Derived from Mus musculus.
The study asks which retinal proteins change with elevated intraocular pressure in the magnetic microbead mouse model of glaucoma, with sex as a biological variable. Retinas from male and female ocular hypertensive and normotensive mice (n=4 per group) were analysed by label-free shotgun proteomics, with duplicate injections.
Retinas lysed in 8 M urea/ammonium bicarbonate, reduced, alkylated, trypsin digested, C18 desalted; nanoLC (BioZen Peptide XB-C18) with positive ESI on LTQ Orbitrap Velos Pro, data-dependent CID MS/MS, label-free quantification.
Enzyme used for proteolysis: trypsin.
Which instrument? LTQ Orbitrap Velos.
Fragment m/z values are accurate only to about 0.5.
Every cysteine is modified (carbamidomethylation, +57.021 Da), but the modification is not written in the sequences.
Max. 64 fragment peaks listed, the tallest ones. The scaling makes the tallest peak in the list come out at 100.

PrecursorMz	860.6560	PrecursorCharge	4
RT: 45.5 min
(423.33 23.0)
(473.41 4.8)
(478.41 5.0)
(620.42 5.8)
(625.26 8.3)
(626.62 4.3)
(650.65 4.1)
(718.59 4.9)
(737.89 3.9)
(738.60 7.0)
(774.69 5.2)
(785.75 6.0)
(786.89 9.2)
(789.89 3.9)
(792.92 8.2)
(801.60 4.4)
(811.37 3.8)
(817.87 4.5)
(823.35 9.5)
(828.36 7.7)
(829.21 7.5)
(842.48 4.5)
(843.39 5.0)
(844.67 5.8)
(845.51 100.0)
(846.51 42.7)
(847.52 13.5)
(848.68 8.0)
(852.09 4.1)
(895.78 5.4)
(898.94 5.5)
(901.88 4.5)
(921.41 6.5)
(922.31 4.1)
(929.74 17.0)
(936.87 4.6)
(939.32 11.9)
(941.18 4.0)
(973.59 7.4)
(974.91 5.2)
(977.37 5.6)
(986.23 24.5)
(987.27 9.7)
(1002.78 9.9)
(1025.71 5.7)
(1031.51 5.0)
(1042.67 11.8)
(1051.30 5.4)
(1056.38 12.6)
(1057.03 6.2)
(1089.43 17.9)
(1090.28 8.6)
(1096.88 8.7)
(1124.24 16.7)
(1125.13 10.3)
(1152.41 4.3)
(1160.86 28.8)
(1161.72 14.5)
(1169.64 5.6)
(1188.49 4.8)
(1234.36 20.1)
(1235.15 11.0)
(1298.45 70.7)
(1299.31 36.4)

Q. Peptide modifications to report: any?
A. Yep: oxidation on M24.

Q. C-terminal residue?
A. Arginine (R)

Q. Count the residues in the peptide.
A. 28 residues long.

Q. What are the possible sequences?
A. GYQYLLEPGDFRHWNEWGAFQPQM[+15.9949]QAVR, 0.99

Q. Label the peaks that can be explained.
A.
ion	m/z
y(7)	845.51
b(21)^2	1298.45
y(7)+i	846.51
b(19)^2	1160.86
y(7)^2	423.33
b(20)^2	1234.36
b(27)^3	1089.43
b(26)^3	1056.38
b(15)^2 or y(23)^3	939.32
b(20)^3	823.35
b(17)^2	1096.88
b(5)	625.26
y(7)-NH3	828.36
y(8)	973.59
y(5)	620.42
y(4)	473.41